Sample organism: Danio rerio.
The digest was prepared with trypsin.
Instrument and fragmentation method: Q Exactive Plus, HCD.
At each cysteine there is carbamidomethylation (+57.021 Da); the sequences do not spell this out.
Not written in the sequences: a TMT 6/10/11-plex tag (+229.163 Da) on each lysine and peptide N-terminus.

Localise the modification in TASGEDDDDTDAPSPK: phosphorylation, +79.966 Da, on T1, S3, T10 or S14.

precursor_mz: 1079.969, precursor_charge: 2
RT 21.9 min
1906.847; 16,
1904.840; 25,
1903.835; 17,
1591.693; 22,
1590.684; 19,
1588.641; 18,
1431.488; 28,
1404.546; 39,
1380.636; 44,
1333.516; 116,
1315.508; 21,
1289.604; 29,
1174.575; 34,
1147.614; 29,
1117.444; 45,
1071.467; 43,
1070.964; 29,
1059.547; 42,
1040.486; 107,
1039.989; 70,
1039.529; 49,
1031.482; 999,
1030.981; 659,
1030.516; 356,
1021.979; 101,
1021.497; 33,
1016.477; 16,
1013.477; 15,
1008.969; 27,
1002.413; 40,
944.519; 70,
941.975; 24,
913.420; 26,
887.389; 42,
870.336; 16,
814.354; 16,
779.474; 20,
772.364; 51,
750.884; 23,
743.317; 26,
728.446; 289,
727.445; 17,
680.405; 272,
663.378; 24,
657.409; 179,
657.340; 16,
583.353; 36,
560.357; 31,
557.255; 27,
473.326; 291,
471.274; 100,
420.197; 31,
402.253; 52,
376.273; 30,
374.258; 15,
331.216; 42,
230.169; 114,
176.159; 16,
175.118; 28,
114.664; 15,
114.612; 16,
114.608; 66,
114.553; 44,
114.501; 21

S3 accounts for b1 at 331.216 and b2 at 402.253, which T1 cannot do. Ion evidence (y7 at 944.519, y8 at 1059.547 and y9 at 1174.575) fits S3, not T10. y4 at 657.409, y5 at 728.446 and y7 at 944.519: consistent with S3, not with S14. The location is S3: TAS(ph)GEDDDDTDAPSPK.

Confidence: 90%
What each peak is: 376.273 y1 | 473.326 y2 | 560.357 y3 | 657.409 y4 | 728.446 y5 | 944.519 y7 | 1059.547 y8 | 1174.575 y9 | 1289.604 y10 | 1590.684 y13 | 331.216 b1 | 402.253 b2 | 870.336 b6 | 1431.488 b11 | 471.274 b3-H3PO4 | 657.340 b5-H3PO4 | 772.364 b6-H3PO4 | 887.389 b7-H3PO4 | 1002.413 b8-H3PO4 | 1117.444 b9-H3PO4 | 1333.516 b11-H3PO4 | 1404.546 b12-H3PO4 | 1588.641 b14-H3PO4 | 374.258 a2 | 1030.981 parent-H3PO4++ | 1070.964 parent-H2O++ | 230.169 cleaved tag | 1031.482 parent-H3PO4++ M+1 | 1071.467 parent-H2O++ M+1 | 1591.693 y13 M+1